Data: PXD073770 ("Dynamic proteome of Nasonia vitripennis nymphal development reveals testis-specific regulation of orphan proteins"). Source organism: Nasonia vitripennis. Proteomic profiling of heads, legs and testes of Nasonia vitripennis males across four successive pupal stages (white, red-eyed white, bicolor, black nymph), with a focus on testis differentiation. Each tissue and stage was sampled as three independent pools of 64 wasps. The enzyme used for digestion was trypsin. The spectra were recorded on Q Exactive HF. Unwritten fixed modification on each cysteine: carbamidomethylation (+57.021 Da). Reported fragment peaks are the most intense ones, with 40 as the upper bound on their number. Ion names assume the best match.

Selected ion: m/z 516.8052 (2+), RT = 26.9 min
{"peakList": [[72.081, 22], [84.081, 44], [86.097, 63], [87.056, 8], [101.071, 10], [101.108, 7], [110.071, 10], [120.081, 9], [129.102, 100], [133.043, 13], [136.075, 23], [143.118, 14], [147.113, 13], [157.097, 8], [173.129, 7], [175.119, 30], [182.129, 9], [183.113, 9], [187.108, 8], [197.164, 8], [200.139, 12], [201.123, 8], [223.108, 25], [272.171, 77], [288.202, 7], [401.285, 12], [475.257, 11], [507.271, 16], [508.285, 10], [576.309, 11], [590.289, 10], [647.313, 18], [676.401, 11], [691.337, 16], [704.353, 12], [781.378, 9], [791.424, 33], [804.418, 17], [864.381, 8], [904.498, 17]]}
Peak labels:
84.081  imm K-NH3
86.097  imm L/I
101.108  a1
175.119  y1
508.285  prec-NH3²⁺
676.401  y6
791.424  y7
904.498  y8
Best candidate: KIDSTIISR
Confidence: 99%
Runners-up: none in contention
Mods: none | Chemical formula: C44H81N13O15 | Monoisotopic mass: 1031.5975 Da | Precursor error: -1.6 ppm | Matched intensity: 28% | Bond coverage: 4 of 8 | Species: Nasonia vitripennis